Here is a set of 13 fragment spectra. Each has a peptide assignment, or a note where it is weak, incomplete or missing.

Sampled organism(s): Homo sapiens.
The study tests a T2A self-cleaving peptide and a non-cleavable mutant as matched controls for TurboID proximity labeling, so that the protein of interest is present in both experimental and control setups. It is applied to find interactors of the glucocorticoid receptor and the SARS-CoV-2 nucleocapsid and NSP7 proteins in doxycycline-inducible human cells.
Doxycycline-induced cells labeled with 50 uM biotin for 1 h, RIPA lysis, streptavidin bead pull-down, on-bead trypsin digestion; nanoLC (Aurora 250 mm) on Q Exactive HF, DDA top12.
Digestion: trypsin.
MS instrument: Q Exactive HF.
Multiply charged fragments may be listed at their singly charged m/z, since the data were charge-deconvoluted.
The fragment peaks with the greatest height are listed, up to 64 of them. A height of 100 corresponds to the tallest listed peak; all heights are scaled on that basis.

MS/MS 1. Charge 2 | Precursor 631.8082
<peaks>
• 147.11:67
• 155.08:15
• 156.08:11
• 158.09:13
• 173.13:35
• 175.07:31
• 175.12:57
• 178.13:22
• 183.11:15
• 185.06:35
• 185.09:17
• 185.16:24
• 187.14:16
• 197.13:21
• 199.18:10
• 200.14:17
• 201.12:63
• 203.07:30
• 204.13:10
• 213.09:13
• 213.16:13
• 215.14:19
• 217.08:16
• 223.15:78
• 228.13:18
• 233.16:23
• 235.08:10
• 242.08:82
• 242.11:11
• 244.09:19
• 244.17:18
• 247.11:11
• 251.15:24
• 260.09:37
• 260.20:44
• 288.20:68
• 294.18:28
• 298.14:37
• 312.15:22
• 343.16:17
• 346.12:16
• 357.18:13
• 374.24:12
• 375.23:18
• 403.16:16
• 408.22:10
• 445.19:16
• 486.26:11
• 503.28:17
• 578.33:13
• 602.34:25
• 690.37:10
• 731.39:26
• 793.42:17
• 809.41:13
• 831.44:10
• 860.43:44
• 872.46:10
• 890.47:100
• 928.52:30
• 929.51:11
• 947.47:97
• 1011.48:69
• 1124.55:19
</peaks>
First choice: DSLSEEVQDLK
Confidence: 99%
Molecular formula: C52H87N13O23
Ion assignments:
m/z 147.11: y1
m/z 260.20: y2
m/z 375.23: y3
m/z 503.28: y4
m/z 602.34: y5
m/z 731.39: y6
m/z 860.43: y7
m/z 947.47: y8
m/z 203.07: b2
m/z 185.06: b2-H2O
m/z 298.14: b3-H2O
m/z 175.07: a2
m/z 343.16: VQD internal
m/z 346.12: SEE internal
m/z 357.18: EVQ internal
m/z 445.19: SEEV internal

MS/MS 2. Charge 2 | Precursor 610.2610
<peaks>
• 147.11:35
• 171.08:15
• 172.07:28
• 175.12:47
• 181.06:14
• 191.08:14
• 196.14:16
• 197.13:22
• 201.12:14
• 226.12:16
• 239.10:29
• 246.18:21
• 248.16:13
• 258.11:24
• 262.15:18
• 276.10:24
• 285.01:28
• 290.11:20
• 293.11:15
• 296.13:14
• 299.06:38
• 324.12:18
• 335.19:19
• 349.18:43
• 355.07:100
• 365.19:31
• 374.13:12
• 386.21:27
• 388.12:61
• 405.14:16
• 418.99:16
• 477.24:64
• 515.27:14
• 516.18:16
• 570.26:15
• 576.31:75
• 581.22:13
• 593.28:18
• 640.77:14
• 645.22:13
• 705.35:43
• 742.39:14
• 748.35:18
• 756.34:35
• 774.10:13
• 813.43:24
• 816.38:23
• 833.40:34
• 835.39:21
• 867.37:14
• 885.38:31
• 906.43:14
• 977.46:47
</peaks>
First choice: NGYEYEESTK
Confidence: 90%
Molecular formula: C52H74N12O22
Ion assignments:
m/z 147.11: y1
m/z 248.16: y2
m/z 335.19: y3
m/z 593.28: y5
m/z 756.34: y6
m/z 885.38: y7
m/z 172.07: b2
m/z 867.37: y7-H2O

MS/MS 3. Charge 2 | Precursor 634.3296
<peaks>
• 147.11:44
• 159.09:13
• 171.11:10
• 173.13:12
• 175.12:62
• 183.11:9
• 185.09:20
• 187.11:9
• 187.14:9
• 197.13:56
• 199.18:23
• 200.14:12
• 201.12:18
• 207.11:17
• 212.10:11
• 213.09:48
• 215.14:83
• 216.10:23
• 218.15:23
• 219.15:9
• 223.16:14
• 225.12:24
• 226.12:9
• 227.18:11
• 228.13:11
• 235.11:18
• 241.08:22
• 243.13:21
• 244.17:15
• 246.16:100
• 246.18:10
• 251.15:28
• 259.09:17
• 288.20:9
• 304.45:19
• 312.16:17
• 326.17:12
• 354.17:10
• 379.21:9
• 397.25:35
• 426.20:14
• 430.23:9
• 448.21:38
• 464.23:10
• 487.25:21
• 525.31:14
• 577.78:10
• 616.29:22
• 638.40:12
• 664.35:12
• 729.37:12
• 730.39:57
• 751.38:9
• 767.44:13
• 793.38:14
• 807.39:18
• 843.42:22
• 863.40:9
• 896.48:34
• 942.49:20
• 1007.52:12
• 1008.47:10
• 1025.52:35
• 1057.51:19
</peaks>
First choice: ELEEELQHLK
Confidence: 99%
Molecular formula: C55H90N14O20
Ion assignments:
m/z 147.11: y1
m/z 397.25: y3
m/z 525.31: y4
m/z 638.40: y5
m/z 767.44: y6
m/z 896.48: y7
m/z 1025.52: y8
m/z 243.13: b2
m/z 1008.47: b8
m/z 1007.52: y8-H2O
m/z 225.12: b2-H2O
m/z 354.17: b3-H2O
m/z 215.14: a2
m/z 379.21: LQH internal

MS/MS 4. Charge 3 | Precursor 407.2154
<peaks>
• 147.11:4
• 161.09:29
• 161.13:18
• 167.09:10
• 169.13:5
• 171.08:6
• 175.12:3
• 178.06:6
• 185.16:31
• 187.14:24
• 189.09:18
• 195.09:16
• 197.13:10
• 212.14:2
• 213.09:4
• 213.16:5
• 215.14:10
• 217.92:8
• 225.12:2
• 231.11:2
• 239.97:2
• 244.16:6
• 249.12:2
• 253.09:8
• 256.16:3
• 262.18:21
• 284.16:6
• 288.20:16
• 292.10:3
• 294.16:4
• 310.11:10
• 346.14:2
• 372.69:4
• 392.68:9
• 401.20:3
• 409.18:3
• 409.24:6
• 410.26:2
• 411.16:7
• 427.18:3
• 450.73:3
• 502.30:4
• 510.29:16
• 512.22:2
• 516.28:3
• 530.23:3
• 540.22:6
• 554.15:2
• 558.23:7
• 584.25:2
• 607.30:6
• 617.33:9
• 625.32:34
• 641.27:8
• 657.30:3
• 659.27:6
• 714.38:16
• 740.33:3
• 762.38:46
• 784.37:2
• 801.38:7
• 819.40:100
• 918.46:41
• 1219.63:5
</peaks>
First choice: SILAETEGMLR
Confidence: 90%
Molecular formula: C51H90N14O18S
Ion assignments:
m/z 175.12: y1
m/z 288.20: y2
m/z 801.38: b8
m/z 294.16: y5-H2O^2
m/z 1219.63: p

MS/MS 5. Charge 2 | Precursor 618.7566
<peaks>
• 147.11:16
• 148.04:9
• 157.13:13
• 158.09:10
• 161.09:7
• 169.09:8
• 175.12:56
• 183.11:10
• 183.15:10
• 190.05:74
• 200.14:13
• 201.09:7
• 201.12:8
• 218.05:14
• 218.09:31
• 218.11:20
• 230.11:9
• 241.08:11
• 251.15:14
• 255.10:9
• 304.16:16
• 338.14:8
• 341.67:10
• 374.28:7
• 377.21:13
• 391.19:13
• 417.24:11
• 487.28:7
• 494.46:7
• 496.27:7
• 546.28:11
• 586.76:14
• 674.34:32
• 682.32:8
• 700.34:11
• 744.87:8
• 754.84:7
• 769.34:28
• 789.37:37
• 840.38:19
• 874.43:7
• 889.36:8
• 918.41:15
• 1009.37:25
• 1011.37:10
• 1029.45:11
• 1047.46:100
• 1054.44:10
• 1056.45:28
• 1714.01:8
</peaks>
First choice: [Acetyl]-M[Oxidation]EEDQELER
Confidence: 99%
Molecular formula: C48H77N13O23S
Ion assignments:
m/z 175.12: y1
m/z 304.16: y2
m/z 417.24: y3
m/z 546.28: y4
m/z 674.34: y5
m/z 789.37: y6
m/z 918.41: y7
m/z 1047.46: y8
m/z 190.05: b1
m/z 158.09: y1-NH3
m/z 1029.45: y8-H2O
m/z 255.10: b2-CH4SO
m/z 586.76: p-CH4SO^2

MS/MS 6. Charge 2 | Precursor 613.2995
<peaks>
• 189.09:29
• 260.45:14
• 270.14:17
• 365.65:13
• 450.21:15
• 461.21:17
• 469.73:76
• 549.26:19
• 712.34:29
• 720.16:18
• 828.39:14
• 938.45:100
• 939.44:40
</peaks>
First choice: TSVPENHAQSR
Confidence: 90%
Molecular formula: C49H80N18O19
Ion assignments:
m/z 712.34: y6
m/z 938.45: y8
m/z 469.73: y8^2
m/z 189.09: b2
m/z 461.21: y8-NH3^2
m/z 270.14: b3-H2O

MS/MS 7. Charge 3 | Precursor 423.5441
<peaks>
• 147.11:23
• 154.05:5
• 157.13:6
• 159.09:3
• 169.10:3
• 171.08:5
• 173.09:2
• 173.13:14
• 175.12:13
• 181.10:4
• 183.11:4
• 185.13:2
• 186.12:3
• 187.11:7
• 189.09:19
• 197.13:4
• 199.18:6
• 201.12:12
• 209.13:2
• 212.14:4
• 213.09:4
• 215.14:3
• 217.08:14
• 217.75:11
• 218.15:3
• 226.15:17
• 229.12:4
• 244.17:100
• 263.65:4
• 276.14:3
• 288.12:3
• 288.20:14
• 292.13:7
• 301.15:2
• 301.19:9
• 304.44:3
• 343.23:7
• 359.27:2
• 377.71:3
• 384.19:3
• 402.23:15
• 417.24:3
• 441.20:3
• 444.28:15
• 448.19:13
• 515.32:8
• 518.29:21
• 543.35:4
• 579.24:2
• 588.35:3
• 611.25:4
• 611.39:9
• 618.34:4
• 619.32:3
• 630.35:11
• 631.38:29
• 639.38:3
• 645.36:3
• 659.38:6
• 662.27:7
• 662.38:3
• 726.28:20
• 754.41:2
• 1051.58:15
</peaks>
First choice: M[Oxidation]KGDYDVTVPK
Confidence: 99%
Molecular formula: C55H89N13O19S
Ion assignments:
m/z 147.11: y1
m/z 244.17: y2
m/z 343.23: y3
m/z 444.28: y4
m/z 543.35: y5
m/z 276.14: b2
m/z 448.19: b4
m/z 611.25: b5
m/z 726.28: b6
m/z 226.15: y2-H2O
m/z 212.14: b2-CH4SO
m/z 384.19: b4-CH4SO
m/z 301.15: KGD internal

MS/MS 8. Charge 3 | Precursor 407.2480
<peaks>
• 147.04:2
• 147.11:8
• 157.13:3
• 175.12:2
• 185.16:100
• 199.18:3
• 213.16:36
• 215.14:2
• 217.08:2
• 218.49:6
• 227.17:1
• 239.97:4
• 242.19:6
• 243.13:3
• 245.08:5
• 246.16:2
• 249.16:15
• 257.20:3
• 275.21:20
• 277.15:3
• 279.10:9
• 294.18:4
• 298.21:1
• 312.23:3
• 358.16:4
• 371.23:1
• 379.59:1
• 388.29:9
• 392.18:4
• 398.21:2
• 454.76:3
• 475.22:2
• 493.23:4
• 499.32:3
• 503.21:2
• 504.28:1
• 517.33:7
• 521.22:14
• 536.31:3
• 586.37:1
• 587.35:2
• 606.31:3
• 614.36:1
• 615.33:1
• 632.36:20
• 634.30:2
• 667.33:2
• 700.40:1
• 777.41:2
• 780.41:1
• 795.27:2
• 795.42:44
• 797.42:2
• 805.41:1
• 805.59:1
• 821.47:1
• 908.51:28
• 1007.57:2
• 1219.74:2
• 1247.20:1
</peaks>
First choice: VVIKNSGHLPR
Confidence: 35%
Lower-ranked matches: VIVKNSGHLPR, 5%; anything else, 60%
Ion assignments, assuming the first:
m/z 175.12: y1
m/z 780.41: y7
m/z 908.51: y8
m/z 454.76: y8^2
m/z 312.23: b3

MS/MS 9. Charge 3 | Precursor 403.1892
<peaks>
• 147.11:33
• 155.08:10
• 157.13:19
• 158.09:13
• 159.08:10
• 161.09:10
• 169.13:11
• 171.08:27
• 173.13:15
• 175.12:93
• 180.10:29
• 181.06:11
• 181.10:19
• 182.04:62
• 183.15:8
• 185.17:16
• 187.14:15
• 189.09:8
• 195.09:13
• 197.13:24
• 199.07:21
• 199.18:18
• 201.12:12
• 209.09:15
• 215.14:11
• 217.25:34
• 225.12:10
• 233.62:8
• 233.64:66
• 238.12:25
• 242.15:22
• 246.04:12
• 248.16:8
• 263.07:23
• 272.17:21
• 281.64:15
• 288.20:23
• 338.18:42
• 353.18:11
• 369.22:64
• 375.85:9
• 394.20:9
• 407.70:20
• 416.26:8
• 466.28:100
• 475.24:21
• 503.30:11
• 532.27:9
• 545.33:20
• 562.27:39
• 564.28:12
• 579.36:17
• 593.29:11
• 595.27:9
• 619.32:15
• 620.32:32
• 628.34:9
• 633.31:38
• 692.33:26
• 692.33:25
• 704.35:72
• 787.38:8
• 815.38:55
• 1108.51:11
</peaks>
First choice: DM[Oxidation]LQAASHYR
Confidence: 99%
Molecular formula: C50H78N16O17S
Ion assignments:
m/z 175.12: y1
m/z 338.18: y2
m/z 475.24: y3
m/z 238.12: y3^2
m/z 562.27: y4
m/z 281.64: y4^2
m/z 633.31: y5
m/z 704.35: y6
m/z 263.07: b2
m/z 158.09: y1-NH3
m/z 815.38: y7-NH3
m/z 407.70: y7-H2O^2
m/z 199.07: b2-CH4SO

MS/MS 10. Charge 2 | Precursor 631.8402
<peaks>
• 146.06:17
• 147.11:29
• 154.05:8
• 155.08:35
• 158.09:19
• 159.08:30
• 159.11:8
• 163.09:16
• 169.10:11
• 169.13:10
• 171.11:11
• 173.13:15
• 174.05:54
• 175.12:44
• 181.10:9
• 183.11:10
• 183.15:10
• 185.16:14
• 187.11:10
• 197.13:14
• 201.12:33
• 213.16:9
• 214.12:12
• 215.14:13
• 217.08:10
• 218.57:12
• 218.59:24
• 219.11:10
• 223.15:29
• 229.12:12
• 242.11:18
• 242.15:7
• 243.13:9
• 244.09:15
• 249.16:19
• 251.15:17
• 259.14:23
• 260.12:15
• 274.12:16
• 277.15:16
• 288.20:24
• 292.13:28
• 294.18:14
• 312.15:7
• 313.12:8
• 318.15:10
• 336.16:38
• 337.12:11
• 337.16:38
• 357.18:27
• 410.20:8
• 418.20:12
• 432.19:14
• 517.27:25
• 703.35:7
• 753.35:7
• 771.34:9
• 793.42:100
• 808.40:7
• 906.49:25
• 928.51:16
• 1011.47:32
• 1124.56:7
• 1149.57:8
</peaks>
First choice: LDQIYLVNER
Confidence: 99%
Molecular formula: C56H91N15O18
Ion assignments:
m/z 175.12: y1
m/z 418.20: y3
m/z 517.27: y4
m/z 793.42: y6
m/z 906.49: y7
m/z 229.12: b2
m/z 357.18: b3
m/z 158.09: y1-NH3
m/z 201.12: a2

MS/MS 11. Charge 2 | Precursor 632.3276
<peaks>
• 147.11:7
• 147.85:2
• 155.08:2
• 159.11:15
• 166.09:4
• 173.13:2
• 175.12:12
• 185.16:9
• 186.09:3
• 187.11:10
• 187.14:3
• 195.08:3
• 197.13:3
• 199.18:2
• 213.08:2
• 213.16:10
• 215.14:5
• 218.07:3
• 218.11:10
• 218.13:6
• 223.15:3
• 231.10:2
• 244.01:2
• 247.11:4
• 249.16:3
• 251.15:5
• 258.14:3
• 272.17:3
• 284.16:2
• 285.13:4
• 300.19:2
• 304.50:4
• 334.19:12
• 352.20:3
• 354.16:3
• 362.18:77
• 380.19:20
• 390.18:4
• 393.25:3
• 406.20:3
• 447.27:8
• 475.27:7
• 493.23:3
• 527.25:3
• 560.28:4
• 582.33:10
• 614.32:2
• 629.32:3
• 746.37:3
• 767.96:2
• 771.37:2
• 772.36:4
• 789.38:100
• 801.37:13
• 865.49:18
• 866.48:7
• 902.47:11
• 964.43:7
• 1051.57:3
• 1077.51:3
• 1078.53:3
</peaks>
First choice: [Gln->pyro-Glu]-QIHLPAQSGSSR
Confidence: 90%
Molecular formula: C53H86N18O18
Ion assignments:
m/z 175.12: y1
m/z 406.20: y4
m/z 493.23: y5
m/z 789.38: y8
m/z 902.47: y9
m/z 362.18: b3
m/z 475.27: b4
m/z 771.37: y8-H2O
m/z 772.36: y8-NH3
m/z 197.13: a2
m/z 334.19: a3
m/z 447.27: a4
m/z 223.15: IH-CO internal
m/z 251.15: IH internal

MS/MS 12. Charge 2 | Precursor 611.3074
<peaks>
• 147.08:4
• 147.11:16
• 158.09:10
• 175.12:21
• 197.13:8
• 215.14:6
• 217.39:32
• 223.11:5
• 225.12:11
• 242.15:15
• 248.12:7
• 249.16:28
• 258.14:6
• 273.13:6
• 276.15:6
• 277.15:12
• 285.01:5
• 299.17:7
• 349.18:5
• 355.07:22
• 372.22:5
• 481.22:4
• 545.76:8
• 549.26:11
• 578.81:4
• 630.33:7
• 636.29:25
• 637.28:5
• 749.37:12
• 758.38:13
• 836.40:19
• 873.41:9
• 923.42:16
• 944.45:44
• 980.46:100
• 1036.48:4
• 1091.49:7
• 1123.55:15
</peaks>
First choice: LQGSSLSSESAR
Confidence: 99%
Molecular formula: C48H84N16O21
Ion assignments:
m/z 175.12: y1
m/z 549.26: y5
m/z 636.29: y6
m/z 749.37: y7
m/z 836.40: y8
m/z 980.46: y10
m/z 242.15: b2
m/z 299.17: b3
m/z 158.09: y1-NH3
m/z 1091.49: y11-NH3
m/z 545.76: y11-H2O^2
m/z 225.12: b2-NH3

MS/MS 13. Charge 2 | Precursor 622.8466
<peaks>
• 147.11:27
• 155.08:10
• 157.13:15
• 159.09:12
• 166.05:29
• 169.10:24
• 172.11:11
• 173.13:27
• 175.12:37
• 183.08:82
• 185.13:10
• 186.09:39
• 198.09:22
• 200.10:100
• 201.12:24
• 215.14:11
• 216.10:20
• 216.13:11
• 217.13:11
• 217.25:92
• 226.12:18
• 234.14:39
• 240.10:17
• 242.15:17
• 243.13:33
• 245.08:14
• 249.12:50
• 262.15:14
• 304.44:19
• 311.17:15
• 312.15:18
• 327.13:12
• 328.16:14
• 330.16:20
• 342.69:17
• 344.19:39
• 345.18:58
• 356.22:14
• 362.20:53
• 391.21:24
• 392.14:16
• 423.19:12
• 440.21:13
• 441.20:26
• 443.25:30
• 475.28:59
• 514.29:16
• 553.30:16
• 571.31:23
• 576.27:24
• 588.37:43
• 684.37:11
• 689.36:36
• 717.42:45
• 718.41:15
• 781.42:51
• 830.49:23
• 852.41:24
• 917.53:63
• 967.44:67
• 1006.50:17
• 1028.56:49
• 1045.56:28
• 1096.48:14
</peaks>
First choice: AQQSLELIQSK
Confidence: 99%
Molecular formula: C53H93N15O19
Ion assignments:
m/z 147.11: y1
m/z 234.14: y2
m/z 362.20: y3
m/z 475.28: y4
m/z 588.37: y5
m/z 717.42: y6
m/z 830.49: y7
m/z 917.53: y8
m/z 200.10: b2
m/z 328.16: b3
m/z 216.13: y2-H2O
m/z 344.19: y3-H2O
m/z 345.18: y3-NH3
m/z 1028.56: y9-NH3
m/z 514.29: y9-H2O^2
m/z 183.08: b2-NH3
m/z 172.11: a2
m/z 312.15: SLE-H2O internal
m/z 330.16: SLE internal
m/z 356.22: LEL internal
m/z 443.25: SLEL internal